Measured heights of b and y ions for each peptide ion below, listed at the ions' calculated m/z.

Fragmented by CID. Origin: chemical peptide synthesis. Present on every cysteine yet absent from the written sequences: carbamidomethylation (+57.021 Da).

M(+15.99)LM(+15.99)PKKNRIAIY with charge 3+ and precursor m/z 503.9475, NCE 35
	182.081 15 "y1"
	261.127 3 "b2"
	295.165 3 "y2"
	408.162 5 "b3"
	438.228 2 "b7++"
	439.266 3 "y7++"
	551.840 15 "y9++"
	572.820 2 "b9++"
	608.339 15 "b10++"
	625.358 31 "y10++"
	633.310 41 "b5"
	664.881 100 "b11++"
	681.900 8 "y11++"
	749.430 2 "y6"

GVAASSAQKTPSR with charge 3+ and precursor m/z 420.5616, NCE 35
	157.097 6 "b2"
	228.134 2 "b3"
	299.171 2 "b4"
	359.204 3 "y3"
	437.741 2 "y8++"
	451.241 4 "b10++"
	481.257 9 "y9++"
	516.775 9 "y10++"
	543.283 4 "b12++"
	544.273 1 "b7"
	552.294 100 "y11++"

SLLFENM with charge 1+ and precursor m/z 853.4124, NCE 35
	264.101 7 "y2"
	314.207 14 "b3"
	393.144 18 "y3"
	461.276 25 "b4"
	540.212 78 "y4"
	590.318 100 "b5"
	653.296 73 "y5"
	704.361 79 "b6"
	766.380 3 "y6"

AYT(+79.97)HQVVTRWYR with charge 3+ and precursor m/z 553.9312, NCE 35
	175.119 6 "y1"
	235.108 9 "b2"
	262.634 1 "y3++"
	338.182 3 "y2"
	341.123 3 "b5++"
	390.657 1 "b6++"
	391.209 16 "y5++"
	416.122 59 "b3"
	440.743 42 "y6++"
	490.277 50 "y7++"
	524.262 15 "y3"
	568.766 4 "b9++"
	622.836 100 "y9++"
	661.806 3 "b10++"
	680.363 2 "y4"
	681.239 7 "b5"
	713.343 13 "y10++"
	743.337 5 "b11++"
	780.308 9 "b6"
	781.410 7 "y5"
	794.875 3 "y11++"
	879.376 2 "b7"
	880.479 2 "y6"
	979.547 55 "y7"
	980.424 2 "b8"

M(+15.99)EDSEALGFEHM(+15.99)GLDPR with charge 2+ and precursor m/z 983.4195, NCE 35
	387.199 3 "y3"
	392.112 3 "b3"
	479.144 3 "b4"
	485.724 4 "y8++"
	500.283 3 "y4"
	557.304 7 "y5"
	559.258 2 "y9++"
	587.769 2 "y10++"
	608.187 3 "b5"
	631.753 4 "b11++"
	644.311 3 "y11++"
	679.224 5 "b6"
	679.830 3 "y12++"
	704.340 8 "y6"
	705.271 3 "b12++"
	787.867 19 "y14++"
	790.324 6 "b14++"
	792.308 5 "b7"
	841.398 14 "y7"
	845.380 9 "y15++"
	847.837 2 "b15++"
	849.329 3 "b8"
	896.364 2 "b16++"
	909.902 8 "y16++"
	970.441 11 "y8"
	1117.510 8 "y9"
	1125.440 5 "b10"
	1174.531 37 "y10"
	1262.499 7 "b11"
	1287.615 11 "y11"
	1358.652 11 "y12"
	1409.535 2 "b12"
	1466.556 1 "b13"
	1487.695 3 "y13"
	1579.640 2 "b14"
	1694.667 100 "b15"
	1791.720 2 "b16"
	1818.796 1 "y16"

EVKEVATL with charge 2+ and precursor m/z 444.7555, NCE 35
	132.102 38 "y1"
	229.118 8 "b2"
	233.150 100 "y2"
	304.187 46 "y3"
	379.208 23 "b7++"
	585.324 8 "b5"
	656.361 23 "b6"
	660.393 31 "y6"
	757.409 31 "b7"

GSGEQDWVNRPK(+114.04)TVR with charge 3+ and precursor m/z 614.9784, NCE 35
	274.187 2 "y2"
	331.125 8 "b4"
	357.716 7 "y5++"
	375.235 1 "y3"
	435.767 24 "y6++"
	459.183 6 "b5"
	492.789 64 "y7++"
	542.323 89 "y8++"
	565.255 7 "b10++"
	574.210 8 "b6"
	635.362 74 "y9++"
	692.876 100 "y10++"
	714.426 19 "y5"
	734.850 4 "b12++"
	756.905 84 "y11++"
	760.290 6 "b7"
	821.426 19 "y12++"
	834.908 3 "b14++"
	849.937 95 "y13++"
	859.358 7 "b8"
	973.401 1 "b9"

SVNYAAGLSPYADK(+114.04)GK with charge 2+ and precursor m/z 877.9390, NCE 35
	301.151 3 "b3"
	446.272 16 "y3"
	464.214 4 "b4"
	490.246 3 "y8++"
	535.251 4 "b5"
	546.788 2 "y9++"
	561.299 8 "y4"
	606.288 5 "b6"
	610.817 2 "y11++"
	632.336 7 "y5"
	646.336 6 "y12++"
	663.310 4 "b7"
	727.867 5 "y13++"
	776.394 17 "b8"
	784.889 11 "y14++"
	795.400 3 "y6"
	834.423 1 "y15++"
	863.426 12 "b9"
	892.452 61 "y7"
	979.484 100 "y8"
	1092.568 15 "y9"
	1123.542 2 "b11"
	1149.590 57 "y10"
	1194.579 2 "b12"
	1220.627 33 "y11"
	1291.664 15 "y12"
	1309.606 4 "b13"
	1454.727 3 "y13"
	1551.744 3 "b14"
	1608.765 1 "b15"

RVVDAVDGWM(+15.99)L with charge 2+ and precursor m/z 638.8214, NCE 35
	279.137 25 "y2"
	355.245 7 "b3"
	465.217 6 "y3"
	470.272 14 "b4"
	499.756 14 "b9++"
	522.238 8 "y4"
	541.309 30 "b5"
	573.274 100 "b10++"
	736.333 6 "y6"
	755.405 18 "b7"
	807.371 3 "y7"
	812.426 8 "b8"
	922.398 6 "y8"
	998.505 44 "b9"
	1021.466 1 "y9"
	1145.541 3 "b10"

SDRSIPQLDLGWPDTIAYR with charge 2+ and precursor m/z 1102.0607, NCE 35
	359.167 2 "b3"
	409.219 2 "y3"
	446.199 3 "b4"
	522.303 2 "y4"
	559.283 6 "b5"
	623.351 58 "y5"
	738.378 2 "y6"
	784.395 2 "b7"
	822.923 2 "y14++"
	835.431 14 "y7"
	897.479 4 "b8"
	1001.031 100 "y17++"
	1012.506 98 "b9"
	1015.005 9 "b18++"
	1021.510 5 "y8"
	1058.545 2 "y18++"
	1078.532 10 "y9"
	1125.590 3 "b10"
	1182.611 4 "b11"
	1191.616 93 "y10"
	1306.643 7 "y11"
	1368.691 12 "b12"
	1419.727 3 "y12"
	1547.785 1 "y13"
	1580.770 43 "b14"
	1644.838 16 "y14"
	1757.922 2 "y15"
	1794.902 1 "b16"
	1844.954 2 "y16"
	1865.939 2 "b17"

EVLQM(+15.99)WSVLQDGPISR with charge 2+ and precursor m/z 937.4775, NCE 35
	262.151 2 "y2"
	470.261 3 "b4"
	472.288 17 "y4"
	529.309 58 "y5"
	617.296 7 "b5"
	629.333 1 "y11++"
	644.336 55 "y6"
	702.851 4 "y12++"
	766.880 16 "y13++"
	772.395 69 "y7"
	803.376 16 "b6"
	823.422 43 "y14++"
	872.956 16 "y15++"
	885.479 100 "y8"
	890.408 7 "b7"
	984.547 27 "y9"
	989.476 23 "b8"
	1071.579 58 "y10"
	1102.560 20 "b9"
	1230.619 17 "b10"
	1257.659 36 "y11"
	1345.646 17 "b11"
	1402.667 7 "b12"
	1404.694 21 "y12"
	1532.753 4 "y13"
	1612.804 11 "b14"
	1699.836 3 "b15"

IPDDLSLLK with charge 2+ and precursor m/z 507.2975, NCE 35
	211.144 3 "b2"
	441.198 3 "b4"
	450.755 100 "y8++"
	460.313 2 "y4"
	573.397 3 "y5"
	688.424 3 "y6"
	754.398 1 "b7"
	803.451 15 "y7"
	900.504 12 "y8"